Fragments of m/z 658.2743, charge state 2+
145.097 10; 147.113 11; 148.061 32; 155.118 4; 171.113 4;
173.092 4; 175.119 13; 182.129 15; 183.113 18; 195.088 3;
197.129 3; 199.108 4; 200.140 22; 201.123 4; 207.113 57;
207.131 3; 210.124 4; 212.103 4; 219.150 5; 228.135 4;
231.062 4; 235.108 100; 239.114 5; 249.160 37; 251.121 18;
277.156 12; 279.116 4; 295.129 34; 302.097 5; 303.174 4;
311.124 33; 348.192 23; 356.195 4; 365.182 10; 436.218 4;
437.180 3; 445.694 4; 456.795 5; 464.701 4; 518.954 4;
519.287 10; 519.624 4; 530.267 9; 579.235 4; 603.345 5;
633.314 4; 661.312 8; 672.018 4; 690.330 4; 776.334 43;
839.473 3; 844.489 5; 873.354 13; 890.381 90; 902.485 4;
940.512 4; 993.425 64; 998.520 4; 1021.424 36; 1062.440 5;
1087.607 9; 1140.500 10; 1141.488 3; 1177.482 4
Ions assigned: a2 at 145.097, y1 at 148.061, b2 at 173.092, y2 at 295.129, b8-NH3++ at 437.180, b8++ at 445.694, b5 at 530.267, a6 at 633.314, b6 at 661.312, b7 at 776.334, b8-NH3 at 873.354, b8 at 890.381, a9 at 993.425, b9 at 1021.424
Putative peptide: TARSNMDNMFE
Chance of being right: 0.99
Theoretical neutral mass: 1314.5333 Da | Share of listed intensity explained: 40% | Measured neutral mass: 1314.534 Da | Termini: one end was not made by the enzyme

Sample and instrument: The sample comes from Equus caballus. Protease: trypsin. Acquired with HCD fragmentation.